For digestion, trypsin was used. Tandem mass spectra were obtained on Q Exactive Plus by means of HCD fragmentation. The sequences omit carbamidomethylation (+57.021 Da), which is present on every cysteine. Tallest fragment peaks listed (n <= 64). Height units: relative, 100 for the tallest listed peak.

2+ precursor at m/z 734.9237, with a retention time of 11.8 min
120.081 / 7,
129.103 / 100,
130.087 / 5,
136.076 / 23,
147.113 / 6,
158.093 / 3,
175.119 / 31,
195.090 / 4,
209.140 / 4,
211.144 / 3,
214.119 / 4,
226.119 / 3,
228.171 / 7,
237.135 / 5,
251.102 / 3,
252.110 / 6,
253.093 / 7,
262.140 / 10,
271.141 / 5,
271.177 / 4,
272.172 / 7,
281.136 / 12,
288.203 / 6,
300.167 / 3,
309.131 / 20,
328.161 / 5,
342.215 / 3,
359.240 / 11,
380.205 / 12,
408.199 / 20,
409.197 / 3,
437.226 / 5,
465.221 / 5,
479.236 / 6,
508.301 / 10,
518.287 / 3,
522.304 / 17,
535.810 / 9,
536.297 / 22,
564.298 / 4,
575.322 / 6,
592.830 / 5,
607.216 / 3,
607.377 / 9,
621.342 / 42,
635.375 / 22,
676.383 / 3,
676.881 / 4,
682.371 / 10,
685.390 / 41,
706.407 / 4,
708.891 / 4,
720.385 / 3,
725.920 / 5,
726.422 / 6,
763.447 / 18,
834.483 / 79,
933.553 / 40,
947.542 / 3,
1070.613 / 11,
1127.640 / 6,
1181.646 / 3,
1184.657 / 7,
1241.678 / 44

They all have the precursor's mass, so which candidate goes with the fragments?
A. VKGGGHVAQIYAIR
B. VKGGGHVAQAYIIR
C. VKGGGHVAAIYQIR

Candidate A, VKGGGHVAQIYAIR.

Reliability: 99%
Matched peaks:
m/z 175.119: y1
m/z 288.203: y2
m/z 359.240: y3
m/z 522.304: y4
m/z 763.447: y6
m/z 834.483: y7
m/z 933.553: y8
m/z 1070.613: y9
m/z 535.810: y9(2+)
m/z 1127.640: y10
m/z 1184.657: y11
m/z 592.830: y11(2+)
m/z 1241.678: y12
m/z 621.342: y12(2+)
m/z 685.390: y13(2+)
m/z 228.171: b2
m/z 342.215: b4
m/z 536.297: b6
m/z 706.407: b8
m/z 947.542: b10
m/z 1181.646: b12
m/z 158.093: y1-17
m/z 271.177: y2-17
m/z 676.881: y13-17(2+)
m/z 211.144: b2-17
m/z 518.287: b6-18
m/z 508.301: a6
m/z 725.920: precursor-18(2+)
m/z 195.090: int GH
m/z 209.140: int HV-28
m/z 237.135: int HV
m/z 252.110: int GGH
m/z 300.167: int KGGG
m/z 309.131: int GGGH
m/z 136.076: Imm-Y
m/z 726.422: precursor-18(2+)+i